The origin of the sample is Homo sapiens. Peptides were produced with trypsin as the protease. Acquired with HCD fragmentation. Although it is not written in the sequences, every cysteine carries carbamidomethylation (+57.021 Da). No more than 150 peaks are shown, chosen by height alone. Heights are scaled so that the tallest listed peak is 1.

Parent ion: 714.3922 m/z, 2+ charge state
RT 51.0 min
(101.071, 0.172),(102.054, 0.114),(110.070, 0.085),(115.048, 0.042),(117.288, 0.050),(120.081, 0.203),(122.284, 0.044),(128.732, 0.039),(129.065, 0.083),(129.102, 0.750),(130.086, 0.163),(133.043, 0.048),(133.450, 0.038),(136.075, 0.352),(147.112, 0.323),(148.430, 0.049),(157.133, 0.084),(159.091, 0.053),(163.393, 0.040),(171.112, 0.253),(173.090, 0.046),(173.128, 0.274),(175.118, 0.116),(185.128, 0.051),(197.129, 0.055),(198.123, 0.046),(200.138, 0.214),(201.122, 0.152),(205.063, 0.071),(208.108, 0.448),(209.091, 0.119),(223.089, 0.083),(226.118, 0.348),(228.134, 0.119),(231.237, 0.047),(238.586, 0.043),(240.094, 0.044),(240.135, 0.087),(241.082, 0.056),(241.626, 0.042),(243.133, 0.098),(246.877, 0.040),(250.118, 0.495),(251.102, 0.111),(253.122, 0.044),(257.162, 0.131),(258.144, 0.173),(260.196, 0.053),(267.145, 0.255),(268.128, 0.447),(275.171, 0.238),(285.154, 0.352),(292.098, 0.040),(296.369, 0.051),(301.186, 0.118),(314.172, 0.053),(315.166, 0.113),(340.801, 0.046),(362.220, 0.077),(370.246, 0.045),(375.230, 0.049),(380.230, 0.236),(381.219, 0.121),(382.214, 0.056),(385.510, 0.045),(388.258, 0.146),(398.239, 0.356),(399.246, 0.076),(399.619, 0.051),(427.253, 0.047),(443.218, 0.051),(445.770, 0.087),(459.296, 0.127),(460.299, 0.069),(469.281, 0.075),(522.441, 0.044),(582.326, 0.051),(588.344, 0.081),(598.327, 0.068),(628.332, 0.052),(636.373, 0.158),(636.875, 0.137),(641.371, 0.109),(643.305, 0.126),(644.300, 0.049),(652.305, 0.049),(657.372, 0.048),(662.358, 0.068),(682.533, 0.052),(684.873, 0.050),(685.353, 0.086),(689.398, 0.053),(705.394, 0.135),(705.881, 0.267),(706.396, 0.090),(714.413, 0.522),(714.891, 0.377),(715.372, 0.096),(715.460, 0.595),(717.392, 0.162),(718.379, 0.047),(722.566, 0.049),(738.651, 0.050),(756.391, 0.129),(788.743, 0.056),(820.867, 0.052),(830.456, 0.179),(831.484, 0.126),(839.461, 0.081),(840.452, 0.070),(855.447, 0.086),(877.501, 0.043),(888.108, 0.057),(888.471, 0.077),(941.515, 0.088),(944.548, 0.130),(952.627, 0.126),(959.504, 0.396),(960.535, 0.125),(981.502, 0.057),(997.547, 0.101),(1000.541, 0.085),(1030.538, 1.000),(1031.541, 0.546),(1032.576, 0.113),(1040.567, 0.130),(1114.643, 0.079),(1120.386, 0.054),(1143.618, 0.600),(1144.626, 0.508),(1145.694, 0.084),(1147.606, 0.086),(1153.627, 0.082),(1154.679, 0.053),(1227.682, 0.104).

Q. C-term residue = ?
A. K (lysine).

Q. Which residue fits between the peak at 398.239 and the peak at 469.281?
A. gap=71.042; residue=alanine (A); residue mass=71.037

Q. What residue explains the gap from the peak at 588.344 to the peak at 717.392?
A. Spacing 129.048 -> glutamate (E), residue mass 129.043.

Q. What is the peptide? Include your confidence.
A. (+42.01)-NKLAELEEALQK
Assignment confidence: 99%

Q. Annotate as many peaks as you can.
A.
| m/z | ion |
|---|---|
| 147.112 | y1 |
| 275.171 | y2 |
| 388.258 | y3 |
| 459.296 | y4 |
| 588.344 | y5 |
| 717.392 | y6 |
| 830.456 | y7 |
| 959.504 | y8 |
| 1030.538 | y9 |
| 1143.618 | y10 |
| 636.373 | y11^2+ |
| 285.154 | b2 |
| 398.239 | b3 |
| 469.281 | b4 |
| 598.327 | b5 |
| 840.452 | b7 |
| 1153.627 | b10 |
| 129.102 | y1-H2O |
| 130.086 | y1-NH3 |
| 258.144 | y2-NH3 |
| 941.515 | y8-H2O |
| 267.145 | b2-H2O |
| 268.128 | b2-NH3 |
| 380.230 | b3-H2O |
| 381.219 | b3-NH3 |
| 129.065 | a1 |
| 257.162 | a2 |
| 370.246 | a3 |
| 705.394 | prec-H2O^2+ |
| 705.881 | prec-NH3^2+ |
| 157.133 | int. LA-CO |
| 185.128 | int. LA |
| 243.133 | int. EL |
| 314.172 | int. LAE |
| 443.218 | int. AELE |
| 101.071 | imm. Q |
| 399.246 | b3 13C |
| 460.299 | y4 13C |
| 636.875 | y11^2+ 13C |
| 1031.541 | y9 13C |
| 1144.626 | y10 13C |

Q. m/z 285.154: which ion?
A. The ion observed at m/z 285.154 is b2. It represents the first 2 residues (NK), charge 1+.